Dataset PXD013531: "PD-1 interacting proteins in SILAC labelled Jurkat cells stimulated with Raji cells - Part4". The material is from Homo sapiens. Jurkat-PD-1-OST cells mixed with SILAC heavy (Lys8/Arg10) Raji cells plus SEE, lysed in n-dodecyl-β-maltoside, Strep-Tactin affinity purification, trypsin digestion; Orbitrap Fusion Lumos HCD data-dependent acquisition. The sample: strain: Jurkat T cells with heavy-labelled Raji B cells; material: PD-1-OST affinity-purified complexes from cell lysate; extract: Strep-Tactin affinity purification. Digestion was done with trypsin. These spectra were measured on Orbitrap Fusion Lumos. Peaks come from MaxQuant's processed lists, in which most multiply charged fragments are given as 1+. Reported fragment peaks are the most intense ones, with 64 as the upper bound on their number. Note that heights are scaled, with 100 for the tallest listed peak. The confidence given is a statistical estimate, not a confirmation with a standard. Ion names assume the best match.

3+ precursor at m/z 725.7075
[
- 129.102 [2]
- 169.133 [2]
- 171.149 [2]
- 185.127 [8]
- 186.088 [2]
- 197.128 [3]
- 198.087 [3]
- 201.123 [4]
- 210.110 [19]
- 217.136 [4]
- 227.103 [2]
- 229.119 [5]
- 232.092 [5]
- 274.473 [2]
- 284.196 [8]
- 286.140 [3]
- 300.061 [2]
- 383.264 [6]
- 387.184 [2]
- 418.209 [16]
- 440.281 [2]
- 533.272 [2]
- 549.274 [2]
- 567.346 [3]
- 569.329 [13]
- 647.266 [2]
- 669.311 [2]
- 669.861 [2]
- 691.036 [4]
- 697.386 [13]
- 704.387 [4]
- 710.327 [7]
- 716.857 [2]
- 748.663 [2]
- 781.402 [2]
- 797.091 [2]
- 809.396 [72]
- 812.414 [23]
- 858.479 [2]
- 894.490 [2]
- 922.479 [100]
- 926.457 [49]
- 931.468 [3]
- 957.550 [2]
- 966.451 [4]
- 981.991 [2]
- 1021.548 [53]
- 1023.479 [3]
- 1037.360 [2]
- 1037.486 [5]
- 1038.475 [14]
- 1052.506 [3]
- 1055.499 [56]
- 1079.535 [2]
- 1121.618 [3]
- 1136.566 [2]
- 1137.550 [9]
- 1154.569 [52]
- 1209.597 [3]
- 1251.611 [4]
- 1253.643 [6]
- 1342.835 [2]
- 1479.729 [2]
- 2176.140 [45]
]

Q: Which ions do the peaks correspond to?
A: 922.48: b8 | 809.40: b7 | 1055.50: y9 | 1021.55: b9 | 1154.57: y10 | 926.46: y8 | 812.41: y7 | 1038.48: y9-NH3 | 697.39: y6 | 569.33: y5 | 1137.55: y10-NH3 | 185.13: y1 | 284.20: y2 | 710.33: b6 | 383.26: y3 | 1253.64: y11 | 1037.49: y9-H2O | 229.12: internal EV | 201.12: internal EV-CO | 286.14: internal GEV | 957.55: b9-CH4SO | 781.40: a7 | 1136.57: y10-H2O | 894.49: a8 | 858.48: b8-CH4SO | 186.09: internal QG | 227.10: internal PE

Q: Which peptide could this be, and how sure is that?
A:
1. M[Oxidation]AK[Label:13C(6)15N(2)]PEEVLVVENDQGEVVR[Label:13C(6)15N(4)] (near certain)

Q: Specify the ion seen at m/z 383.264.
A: m/z 383.264 is labelled y3, which refers to the last 3 residues (VVR), charge 1+.

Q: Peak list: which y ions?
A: y1, y2, y3, y5, y6, y7, y8, y9, y10 and y11.

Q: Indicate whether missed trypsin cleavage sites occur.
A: None were missed.